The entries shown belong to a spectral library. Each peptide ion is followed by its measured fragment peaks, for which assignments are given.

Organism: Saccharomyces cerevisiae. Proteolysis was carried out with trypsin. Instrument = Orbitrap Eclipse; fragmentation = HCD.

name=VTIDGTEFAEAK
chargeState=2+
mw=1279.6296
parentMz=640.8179
Mass,Int.,label
173.128,340,a2
181.639,98,
183.112,138,b2-H2O
187.143,216,int TI-CO
200.139,57,y2-H2O
201.123,335,b2
211.107,32,
215.138,108,int TI
218.149,86,y2
228.134,174,
229.118,58,int ID
235.143,856,
258.144,42,
261.155,90,
263.138,562,
293.150,34,
296.196,135,b3-H2O
330.166,61,y3-NH3
331.200,34,
332.194,43,
341.219,38,
347.193,55,y3
376.223,46,
389.213,95,
418.228,113,y4
429.233,42,b4
445.242,31,
490.261,91,
547.283,344,y5-H2O
565.296,111,y5
608.308,32,
621.247,37,
631.818,55,parent-H2O^2
658.312,65,
659.313,70,
676.324,364,y6-H2O
694.338,129,y6
750.296,39,
780.391,40,
789.407,168,
790.410,285,
795.385,92,y7
821.334,38,
852.407,492,y8
886.434,74,
903.450,285,
904.452,682,
909.437,57,
914.418,35,
915.422,46,
949.422,141,y9-H2O
959.480,55,
967.434,1000,y9
967.664,34,
999.513,48,
1000.510,89,
1016.533,221,
1017.535,821,
1028.504,59,
1062.513,49,y10-H2O
1079.543,31,
1080.517,746,y10
1116.590,48,
1181.565,190,y11
//
Conf.: secure